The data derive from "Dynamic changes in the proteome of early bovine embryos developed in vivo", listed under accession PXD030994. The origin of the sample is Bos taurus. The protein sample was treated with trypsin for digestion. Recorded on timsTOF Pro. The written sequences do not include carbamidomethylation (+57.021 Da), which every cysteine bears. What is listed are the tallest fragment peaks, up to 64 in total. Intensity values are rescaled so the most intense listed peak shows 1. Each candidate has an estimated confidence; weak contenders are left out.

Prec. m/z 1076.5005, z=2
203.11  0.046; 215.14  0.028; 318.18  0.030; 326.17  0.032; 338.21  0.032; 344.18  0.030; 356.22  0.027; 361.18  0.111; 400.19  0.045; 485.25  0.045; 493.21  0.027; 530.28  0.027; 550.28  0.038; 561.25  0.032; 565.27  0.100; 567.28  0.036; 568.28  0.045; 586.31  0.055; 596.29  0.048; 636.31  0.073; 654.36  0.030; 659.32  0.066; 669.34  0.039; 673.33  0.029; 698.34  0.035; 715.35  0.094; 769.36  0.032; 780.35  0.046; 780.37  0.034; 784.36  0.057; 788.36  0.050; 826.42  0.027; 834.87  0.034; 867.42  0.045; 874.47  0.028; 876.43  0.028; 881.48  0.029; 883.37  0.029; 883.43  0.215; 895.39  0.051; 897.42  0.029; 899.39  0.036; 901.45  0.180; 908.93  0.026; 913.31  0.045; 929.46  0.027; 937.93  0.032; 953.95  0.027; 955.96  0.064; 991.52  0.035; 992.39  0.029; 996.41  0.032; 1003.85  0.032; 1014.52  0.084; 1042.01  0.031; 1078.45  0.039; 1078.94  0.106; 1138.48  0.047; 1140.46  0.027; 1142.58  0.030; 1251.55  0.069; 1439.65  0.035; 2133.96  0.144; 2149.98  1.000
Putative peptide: EILETESVLQDDGSAGFGER [99%]
Modified residues: none; Monoisotopic mass: 2150.9968 Da; Precursor mass error: -4.8 ppm; Explained intensity: 35%; Bond coverage: 12 of 19; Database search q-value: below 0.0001; From protein: A-kinase anchoring protein 12 (AKAP12, A0A3Q1MSB2); Protein positions: 1632-1651; Species: Bos taurus; Observed mass: 2150.986 Da; Stretches of unproven order: E1-L3, S7-V8, G13-S14, G16-F17, G18-R20
Assigned peaks: 361.18: y3 +GER; 565.27: y5 +GF; 636.31: y6 +A; 780.37: y8 +GS; 895.39: y9 +D; 1138.48: y11 +QD; 1251.55: y12 +L; 356.22: b3 +EIL; 485.25: b4 +E; 586.31: b5 +T; 715.35: b6 +E; 901.45: b8 +SV; 1014.52: b9 +L; 1142.58: b10 +Q; 992.39: y10-H2O; 338.21: b3-H2O; 784.36: b7-H2O; 883.43: b8-H2O; 215.14: a2; 326.17: int LET-H2O; 344.18: int LET